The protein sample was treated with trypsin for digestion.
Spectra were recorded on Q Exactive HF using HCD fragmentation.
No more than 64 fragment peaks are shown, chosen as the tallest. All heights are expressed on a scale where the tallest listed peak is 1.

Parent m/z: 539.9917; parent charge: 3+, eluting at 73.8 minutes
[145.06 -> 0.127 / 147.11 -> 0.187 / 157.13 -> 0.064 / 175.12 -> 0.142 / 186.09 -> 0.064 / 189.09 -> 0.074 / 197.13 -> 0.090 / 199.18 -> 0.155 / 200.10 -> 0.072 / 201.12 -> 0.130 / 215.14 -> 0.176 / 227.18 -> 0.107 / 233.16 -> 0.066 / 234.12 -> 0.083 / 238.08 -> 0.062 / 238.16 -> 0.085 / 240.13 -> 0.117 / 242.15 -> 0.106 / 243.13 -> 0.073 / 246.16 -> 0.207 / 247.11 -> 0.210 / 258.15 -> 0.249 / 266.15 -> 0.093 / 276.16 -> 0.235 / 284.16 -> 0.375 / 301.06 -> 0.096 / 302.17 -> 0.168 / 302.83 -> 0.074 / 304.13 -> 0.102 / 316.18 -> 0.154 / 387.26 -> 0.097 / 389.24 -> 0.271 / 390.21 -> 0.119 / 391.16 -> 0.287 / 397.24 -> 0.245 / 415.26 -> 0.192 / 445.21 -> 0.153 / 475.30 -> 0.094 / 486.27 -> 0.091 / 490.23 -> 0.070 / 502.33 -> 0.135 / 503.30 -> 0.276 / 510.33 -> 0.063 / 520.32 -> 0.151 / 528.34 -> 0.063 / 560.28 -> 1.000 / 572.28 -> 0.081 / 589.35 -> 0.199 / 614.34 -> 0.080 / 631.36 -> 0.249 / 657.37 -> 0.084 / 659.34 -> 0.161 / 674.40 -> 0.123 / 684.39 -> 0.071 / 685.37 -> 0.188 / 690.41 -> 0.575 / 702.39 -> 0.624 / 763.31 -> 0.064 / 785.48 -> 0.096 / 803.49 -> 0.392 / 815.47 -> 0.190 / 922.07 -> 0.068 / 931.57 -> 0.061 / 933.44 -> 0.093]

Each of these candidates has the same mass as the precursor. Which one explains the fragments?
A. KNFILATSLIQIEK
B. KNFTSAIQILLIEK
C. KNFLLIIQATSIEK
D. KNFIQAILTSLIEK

Option D.

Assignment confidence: near certain, 99%
Identified fragments:
147.11	y1
189.09	int(TS)
197.13	int(LT-H2O)
199.18	int(IL-CO)
200.10	int(QA)
201.12	int(SL)
215.14	int(LT)
227.18	int(IL)
242.15	int(IQ)
243.13	int(IE)
258.15	y2-H2O
276.16	y2
284.16	int(LTS-H2O)
302.17	int(LTS)
316.18	b5^2
389.24	y3
390.21	b3
415.26	int(ILTS)
475.30	a4
486.27	b4-NH3
502.33	y4
503.30	b4
589.35	y5
614.34	b5-NH3
631.36	b5
674.40	a6
684.39	b6-H2O
685.37	b6-NH3
690.41	y6
702.39	b6
785.48	y7-H2O
803.49	y7
815.47	b7